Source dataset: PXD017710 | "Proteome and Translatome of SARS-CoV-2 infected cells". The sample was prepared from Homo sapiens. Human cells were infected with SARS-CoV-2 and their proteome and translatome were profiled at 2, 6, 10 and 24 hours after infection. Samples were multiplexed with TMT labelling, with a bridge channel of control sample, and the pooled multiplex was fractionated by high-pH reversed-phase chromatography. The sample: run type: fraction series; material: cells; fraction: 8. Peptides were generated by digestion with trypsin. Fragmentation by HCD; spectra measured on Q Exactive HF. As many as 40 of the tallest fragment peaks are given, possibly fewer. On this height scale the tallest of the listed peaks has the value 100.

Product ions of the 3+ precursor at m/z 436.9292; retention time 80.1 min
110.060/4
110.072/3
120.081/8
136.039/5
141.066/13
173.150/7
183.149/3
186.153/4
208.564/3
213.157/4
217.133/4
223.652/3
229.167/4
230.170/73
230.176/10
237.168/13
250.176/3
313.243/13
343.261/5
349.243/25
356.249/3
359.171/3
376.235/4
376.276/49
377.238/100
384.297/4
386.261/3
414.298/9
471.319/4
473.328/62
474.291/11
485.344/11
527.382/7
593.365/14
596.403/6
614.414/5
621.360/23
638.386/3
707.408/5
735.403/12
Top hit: [TMT6plex]-FPFNTPK[TMT6plex]
Confidence: almost certain
Intensity explained: 73%; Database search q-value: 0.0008; Protein match: Asparagine synthetase [glutamine-hydrolyzing] (ASNS, P08243); Location: 505-511; Stretches of unproven order: none
Fragment annotation:
* 377.238 = b1
* 230.170 = tag ion
* 473.328 = y2
* 376.276 = y1
* 349.243 = a1
* 621.360 = b3
* 593.365 = a3
* 237.168 = y2++
* 735.403 = b4
* 474.291 = b2
* 120.081 = imm F
* 707.408 = a4
* 359.171 = int. PFN